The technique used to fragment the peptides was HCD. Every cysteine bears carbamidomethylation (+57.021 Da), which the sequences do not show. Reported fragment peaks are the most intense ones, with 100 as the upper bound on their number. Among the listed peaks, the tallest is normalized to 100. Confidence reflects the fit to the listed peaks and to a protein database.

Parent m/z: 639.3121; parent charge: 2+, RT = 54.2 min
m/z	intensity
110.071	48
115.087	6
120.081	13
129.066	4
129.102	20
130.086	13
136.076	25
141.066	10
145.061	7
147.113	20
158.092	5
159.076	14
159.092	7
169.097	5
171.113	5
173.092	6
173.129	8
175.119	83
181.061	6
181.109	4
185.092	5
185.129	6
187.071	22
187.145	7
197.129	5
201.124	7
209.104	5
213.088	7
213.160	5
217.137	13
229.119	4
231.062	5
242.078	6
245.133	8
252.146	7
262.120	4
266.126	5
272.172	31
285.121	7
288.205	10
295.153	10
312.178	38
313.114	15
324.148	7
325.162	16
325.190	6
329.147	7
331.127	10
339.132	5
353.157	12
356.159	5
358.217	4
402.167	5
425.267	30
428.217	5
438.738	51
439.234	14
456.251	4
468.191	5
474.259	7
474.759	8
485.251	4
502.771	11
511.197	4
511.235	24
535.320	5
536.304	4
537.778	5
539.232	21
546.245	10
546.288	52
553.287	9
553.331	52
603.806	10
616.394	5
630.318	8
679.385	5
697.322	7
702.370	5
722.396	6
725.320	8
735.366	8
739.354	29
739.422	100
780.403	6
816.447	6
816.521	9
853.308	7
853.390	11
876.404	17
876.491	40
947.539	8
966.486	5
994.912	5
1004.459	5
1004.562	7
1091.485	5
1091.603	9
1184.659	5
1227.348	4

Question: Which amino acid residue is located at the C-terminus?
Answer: R (arginine).

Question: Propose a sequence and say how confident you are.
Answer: ADSGAHWQLHR, probability 99%

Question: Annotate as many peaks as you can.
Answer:
175.119  y1
312.178  y2
425.267  y3
553.331  y4
739.422  y5
438.738  y6^2
474.259  y7^2
502.771  y8^2
546.288  y9^2
603.806  y10^2
187.071  b2
331.127  b4
402.167  b5
539.232  b6
725.320  b7
158.092  y1-NH3
295.153  y2-NH3
535.320  y4-H2O
536.304  y4-NH3
722.396  y5-NH3
537.778  y9-NH3^2
313.114  b4-H2O
159.076  a2
511.235  a6
630.318  parent-H2O^2
266.126  internal-GAH
110.071  imm(H)
159.092  imm(W)

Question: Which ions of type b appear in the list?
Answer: b2, b4, b5, b6 and b7.

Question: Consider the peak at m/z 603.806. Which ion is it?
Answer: The signal at m/z 603.806 corresponds to y10^2, namely the last 10 residues (DSGAHWQLHR), charge 2+.

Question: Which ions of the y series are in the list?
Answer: y1, y2, y3, y4, y5, y6, y7, y8, y9 and y10.

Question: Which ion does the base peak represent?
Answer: m/z 739.422 is due to y5, that is, the last 5 residues (WQLHR), charge 1+.